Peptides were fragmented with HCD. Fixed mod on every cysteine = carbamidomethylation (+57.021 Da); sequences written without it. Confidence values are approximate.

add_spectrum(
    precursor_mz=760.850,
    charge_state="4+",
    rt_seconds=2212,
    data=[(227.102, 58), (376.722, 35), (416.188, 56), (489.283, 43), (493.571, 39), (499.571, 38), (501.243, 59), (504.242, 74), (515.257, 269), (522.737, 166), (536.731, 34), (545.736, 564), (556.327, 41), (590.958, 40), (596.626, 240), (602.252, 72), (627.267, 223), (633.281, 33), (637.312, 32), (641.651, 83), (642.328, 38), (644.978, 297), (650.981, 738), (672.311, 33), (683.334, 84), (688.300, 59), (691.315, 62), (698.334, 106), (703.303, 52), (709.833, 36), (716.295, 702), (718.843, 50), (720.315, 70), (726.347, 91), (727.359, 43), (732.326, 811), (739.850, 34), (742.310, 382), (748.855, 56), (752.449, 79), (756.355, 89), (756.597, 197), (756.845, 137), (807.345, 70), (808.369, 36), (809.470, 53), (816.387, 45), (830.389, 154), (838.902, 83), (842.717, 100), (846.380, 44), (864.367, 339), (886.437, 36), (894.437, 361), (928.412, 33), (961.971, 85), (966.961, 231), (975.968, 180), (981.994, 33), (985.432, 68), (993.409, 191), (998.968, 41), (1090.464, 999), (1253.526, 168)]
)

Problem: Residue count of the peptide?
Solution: Peptide length = 26 residues.

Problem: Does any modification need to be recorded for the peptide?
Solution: No modifications to list.

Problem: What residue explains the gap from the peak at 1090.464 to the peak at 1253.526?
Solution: Observed 163.062, residue mass 163.063, matched to tyrosine (Y).

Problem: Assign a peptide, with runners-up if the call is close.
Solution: SVGRDEREDITHTYKYPEGSSEEREA
Match probability: 0.99

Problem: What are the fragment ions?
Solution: {"1090.464": "y_10", "650.981": "b_16 3+", "545.736": "y_10 2+", "894.437": "b_15 2+", "864.367": "y_8", "515.257": "b_5", "596.626": "b_15 3+", "966.961": "b_16-H2O 2+", "627.267": "y_11 2+", "756.597": "prec-NH3 4+", "993.409": "y_9", "975.968": "b_16 2+", "1253.526": "y_11", "522.737": "b_9 2+", "830.389": "b_14 2+", "756.845": "prec-NH3 4+ iso1", "698.334": "b_12 2+", "842.717": "y_21 3+", "726.347": "b_18 3+", "756.355": "prec-H2O 4+", "683.334": "b_17 3+", "504.242": "y_4", "807.345": "y_7", "720.315": "y_6", "691.315": "y_12 2+", "227.102": "internal-PE", "748.855": "b_13 2+", "998.968": "y_17 2+", "499.571": "b_13 3+", "536.731": "y_10-H2O 2+", "739.850": "b_13-H2O 2+", "633.281": "y_5"}

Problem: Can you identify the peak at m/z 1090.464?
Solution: That's y_10 at m/z 1090.464, in other words the last 10 residues (PEGSSEEREA), charge 1+.

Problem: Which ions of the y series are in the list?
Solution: y4, y5, y6, y7, y8, y9, y10, y11, y12, y17 and y21.

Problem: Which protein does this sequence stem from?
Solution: Protein-glutamine gamma-glutamyltransferase 2 (TGM2, P21980), residues 430 to 455.

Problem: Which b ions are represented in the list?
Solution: b5, b9, b12, b13, b14, b15, b16, b17 and b18.